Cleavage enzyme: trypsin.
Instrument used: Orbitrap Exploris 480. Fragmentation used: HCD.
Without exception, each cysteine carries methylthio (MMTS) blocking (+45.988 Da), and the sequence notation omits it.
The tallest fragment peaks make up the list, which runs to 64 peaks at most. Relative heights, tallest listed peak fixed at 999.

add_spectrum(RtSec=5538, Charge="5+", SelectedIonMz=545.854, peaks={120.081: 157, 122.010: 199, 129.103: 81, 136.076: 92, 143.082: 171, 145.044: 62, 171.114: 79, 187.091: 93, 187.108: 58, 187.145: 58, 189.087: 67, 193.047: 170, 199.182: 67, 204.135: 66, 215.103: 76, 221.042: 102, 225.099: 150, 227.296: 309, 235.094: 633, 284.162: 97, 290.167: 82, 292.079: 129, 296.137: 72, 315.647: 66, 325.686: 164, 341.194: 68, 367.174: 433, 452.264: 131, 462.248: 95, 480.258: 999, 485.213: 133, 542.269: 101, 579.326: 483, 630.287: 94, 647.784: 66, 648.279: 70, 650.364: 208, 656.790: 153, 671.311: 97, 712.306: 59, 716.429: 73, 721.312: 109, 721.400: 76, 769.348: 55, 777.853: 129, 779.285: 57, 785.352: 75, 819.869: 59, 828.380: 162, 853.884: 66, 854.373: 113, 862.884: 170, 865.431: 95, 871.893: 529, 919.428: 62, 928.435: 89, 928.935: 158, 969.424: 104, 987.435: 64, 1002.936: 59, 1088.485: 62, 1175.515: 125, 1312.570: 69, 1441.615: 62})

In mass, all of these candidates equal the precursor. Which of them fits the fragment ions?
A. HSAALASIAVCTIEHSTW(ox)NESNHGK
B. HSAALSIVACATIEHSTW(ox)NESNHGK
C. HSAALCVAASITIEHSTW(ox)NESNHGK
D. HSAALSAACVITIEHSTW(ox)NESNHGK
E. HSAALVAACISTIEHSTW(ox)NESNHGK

The answer is E. Matched ions (b and y): 18 for A, 18 for B, 19 for C, 18 for D and 26 for E.

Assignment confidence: 90%
Peak identities:
129.103 → y1-H2O
143.082 → int AA
171.114 → int VA
187.108 → y2-NH3
189.087 → int ST
193.047 → int AC-CO
204.135 → y2
221.042 → int AC
225.099 → b2
290.167 → b6 2+
292.079 → int AAC
296.137 → b3
325.686 → b7 2+
341.194 → y3
367.174 → b4
452.264 → a5
462.248 → b5-H2O
480.258 → b5
485.213 → y8-H2O 2+
542.269 → y5
579.326 → b6
647.784 → y11-H2O 2+
648.279 → y11-NH3 2+
650.364 → b7
656.790 → y11 2+
671.311 → y6
712.306 → y12-H2O 2+
721.312 → y12 2+
721.400 → b8
777.853 → y13 2+
785.352 → y7
819.869 → y14-NH3 2+
828.380 → y14 2+
862.884 → y15-H2O 2+
871.893 → y15 2+
919.428 → y16-H2O 2+
928.435 → y16 2+
928.935 → y16 2+ iso1
969.424 → y8-H2O
987.435 → y8
1002.936 → y17 2+
1088.485 → y9
1175.515 → y10
1312.570 → y11
1441.615 → y12